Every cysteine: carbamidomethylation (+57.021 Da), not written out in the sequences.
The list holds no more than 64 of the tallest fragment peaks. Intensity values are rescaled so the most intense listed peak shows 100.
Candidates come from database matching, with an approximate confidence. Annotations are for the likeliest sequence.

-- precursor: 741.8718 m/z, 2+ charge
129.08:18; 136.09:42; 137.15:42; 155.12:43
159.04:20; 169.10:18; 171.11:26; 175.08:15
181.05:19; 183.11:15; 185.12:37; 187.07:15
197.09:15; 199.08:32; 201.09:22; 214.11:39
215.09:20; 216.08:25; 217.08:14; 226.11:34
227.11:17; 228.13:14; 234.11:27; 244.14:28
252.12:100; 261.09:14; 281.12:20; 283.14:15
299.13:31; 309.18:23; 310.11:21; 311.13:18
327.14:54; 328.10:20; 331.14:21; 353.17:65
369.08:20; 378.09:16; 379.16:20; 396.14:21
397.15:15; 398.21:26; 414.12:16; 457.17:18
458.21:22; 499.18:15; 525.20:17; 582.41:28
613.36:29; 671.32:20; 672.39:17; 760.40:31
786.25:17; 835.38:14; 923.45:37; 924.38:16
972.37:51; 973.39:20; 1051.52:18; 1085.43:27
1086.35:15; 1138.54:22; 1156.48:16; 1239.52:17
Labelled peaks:
155.12	y1
252.12	y2
353.17	y3
613.36	y5
760.40	y6
923.45	y7
1051.52	y8
1138.54	y9
1239.52	y10
244.14	b2
137.15	y1-H2O
234.11	y2-H2O
226.11	b2-H2O
327.14	b3-H2O
414.12	b4-H2O
216.08	a2
136.09	immonium Y
924.38	y7 iso1
Interpretation: ENTSQYFFITPK(+8) (confidence 0.99)
Molecular formula: C63[13C]6H99N13[15N]2O21
Calculated mass: 1481.7282 Da
Precursor mass error: +0.6 ppm
Share of listed intensity explained: 40%
Bonds covered: 9 of 11
Species: Homo sapiens
Residues the ladder does not order: E1-N2, F8-I9

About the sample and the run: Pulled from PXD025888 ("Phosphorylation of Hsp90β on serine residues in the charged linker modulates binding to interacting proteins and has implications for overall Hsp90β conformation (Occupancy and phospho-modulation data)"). Sample origin: Homo sapiens. These spectra were measured on Orbitrap Fusion. Fragments were measured at unit resolution, so match them within 0.5 m/z.